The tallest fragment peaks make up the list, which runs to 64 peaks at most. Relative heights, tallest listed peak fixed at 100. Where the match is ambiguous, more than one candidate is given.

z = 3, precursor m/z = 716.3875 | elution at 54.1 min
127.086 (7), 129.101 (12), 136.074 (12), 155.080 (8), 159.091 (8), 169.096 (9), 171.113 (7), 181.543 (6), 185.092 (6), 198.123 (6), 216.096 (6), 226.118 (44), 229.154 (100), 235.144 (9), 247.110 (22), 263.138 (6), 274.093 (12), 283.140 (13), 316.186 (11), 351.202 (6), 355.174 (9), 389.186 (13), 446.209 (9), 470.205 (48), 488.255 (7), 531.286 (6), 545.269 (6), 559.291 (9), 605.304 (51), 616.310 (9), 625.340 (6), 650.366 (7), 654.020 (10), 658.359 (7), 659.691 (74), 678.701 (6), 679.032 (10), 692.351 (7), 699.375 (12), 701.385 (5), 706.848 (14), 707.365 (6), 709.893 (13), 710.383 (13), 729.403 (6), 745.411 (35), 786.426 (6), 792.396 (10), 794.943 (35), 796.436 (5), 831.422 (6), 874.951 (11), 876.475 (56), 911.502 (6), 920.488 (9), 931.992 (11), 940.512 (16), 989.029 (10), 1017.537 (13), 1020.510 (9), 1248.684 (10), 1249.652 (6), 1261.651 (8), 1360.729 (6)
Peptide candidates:
  LGPQYVAGITNLKKC[Carbamidomethyl]STSPL (secure, 99%)
Mods: carbamidomethylation on C15 | Chemical formula: C95H159N25O29S | Calculated monoisotopic mass: 2146.1456 Da | Mass error: -2.3 ppm | From protein: Lactotransferrin (LTF, P02788) | Residues: 682-701 | Neutral mass: 2146.141 Da | Stretches of unproven order: T10-L12, K14-T17, P19-L20
Ions assigned: 127.086 (int. GP-CO) | 136.074 (immonium Y) | 155.080 (int. GP) | 171.113 (b2) | 185.092 (int. SP) | 198.123 (int. PQ-CO) | 226.118 (int. PQ) | 229.154 (y2) | 235.144 (int. YV-CO) | 263.138 (int. YV) | 283.140 (int. GPQ) | 316.186 (y3) | 389.186 (int. PQY) | 446.209 (int. GPQY) | 488.255 (int. PQYV) | 559.291 (b5) | 616.310 (y11-NH3 2+) | 658.359 (b6) | 659.691 (y18 3+) | 678.701 (y19 3+) | 679.032 (y19 3+ 13C) | 701.385 (y13-NH3 2+) | 709.893 (y13 2+) | 710.383 (parent-H2O 3+) | 729.403 (b7) | 745.411 (y14 2+) | 786.426 (b8) | 792.396 (y7) | 794.943 (y15 2+) | 876.475 (y16 2+) | 920.488 (y8) | 931.992 (y17-NH3 2+) | 940.512 (y17 2+) | 989.029 (y18 2+) | 1017.537 (y19 2+) | 1248.684 (y11)

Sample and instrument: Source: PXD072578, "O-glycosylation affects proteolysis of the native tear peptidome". The sample is from Homo sapiens. Sample conditions: material: tear fluid; extract: endogenous peptides (10 kDa filtrate). The workflow contained no protease digestion step. Instrument and fragmentation method: Orbitrap Eclipse, HCD.